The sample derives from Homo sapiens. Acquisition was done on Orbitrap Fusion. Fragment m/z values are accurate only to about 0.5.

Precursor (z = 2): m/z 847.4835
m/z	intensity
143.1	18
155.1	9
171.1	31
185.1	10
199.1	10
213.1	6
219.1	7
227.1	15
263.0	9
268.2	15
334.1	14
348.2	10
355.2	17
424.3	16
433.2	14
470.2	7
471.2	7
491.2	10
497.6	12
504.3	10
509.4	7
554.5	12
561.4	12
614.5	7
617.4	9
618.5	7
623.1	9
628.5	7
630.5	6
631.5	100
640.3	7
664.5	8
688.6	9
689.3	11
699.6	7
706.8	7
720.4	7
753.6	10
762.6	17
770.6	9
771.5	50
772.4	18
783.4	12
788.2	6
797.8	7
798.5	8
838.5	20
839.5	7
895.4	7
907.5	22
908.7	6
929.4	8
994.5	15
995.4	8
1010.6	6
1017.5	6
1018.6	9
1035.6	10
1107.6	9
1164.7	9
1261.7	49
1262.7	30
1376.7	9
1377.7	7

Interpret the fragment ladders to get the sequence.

The precursor at m/z 847.4835 with charge 2+ has a neutral mass of 1692.952 Da.

Starting from water plus a proton (19.018), the y series reads from the C-terminus:
y(n) 155.1: +136.1 = an unread stretch
y(n) 268.2: +113.1 = L/I
y(n) 424.3: +156.1 = a gap consistent with R, or G + V
y(n) 561.4: +137.1 = H
y(n) 771.5: +210.1 = a gap consistent with L/I + P
y(n) 907.5: +136.0 = an unread stretch
y(n) 1035.6: +128.1 = K/Q
y(n) 1164.7: +129.1 = E
y(n) 1261.7: +97.0 = P
y(n) 1376.7: +115.0 = D
Mass difference, last y ion to MH+: 317.3 = a gap consistent with M + W

We read the b series from the N-terminus, starting from a proton (1.007):
b2 171.1: +170.1 = a gap consistent with A + V, or G + L/I
b4 433.2: +262.1 = a gap consistent with D + F, or D + M(+15.99), or M + M, or V + Y

Between the cleavages of b 171.1 and y 1376.7, by the precursor mass: 147.2 = F

Putting the steps together: [170.1 Da]FDPE(K/Q)[136.0 Da][210.1 Da]H[156.1 Da]L[136.1 Da]. This is not a full sequence. L is written for L/I.

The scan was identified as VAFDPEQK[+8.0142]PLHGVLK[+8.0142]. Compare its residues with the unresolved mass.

170.1: VA, 170.106 by calculation
136.0: K[+8.0142], 136.109 by calculation
210.1: PL, 210.137 by calculation
156.1: GV, 156.090 by calculation
136.1: K[+8.0142], 136.109 by calculation
Its calculated mass is 1692.953 Da, and the precursor gives 1692.952.

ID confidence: confident
Fragment annotation: [(631.5, "y11++"), (771.5, "y7"), (1261.7, "y11"), (171.1, "b2"), (1262.7, "y11 M+1"), (907.5, "y8"), (838.5, "prec-H2O++"), (772.4, "y7 M+1"), (143.1, "a2"), (762.6, "y13++"), (424.3, "y4"), (268.2, "y2"), (433.2, "b4"), (561.4, "y5"), (1035.6, "y9"), (1164.7, "y10"), (1018.6, "y9-NH3"), (1376.7, "y12"), (155.1, "y1"), (770.6, "b14++"), (664.5, "b12++"), (895.4, "a8"), (1377.7, "y12 M+1"), (908.7, "y8 M+1"), (1017.5, "y9-H2O")]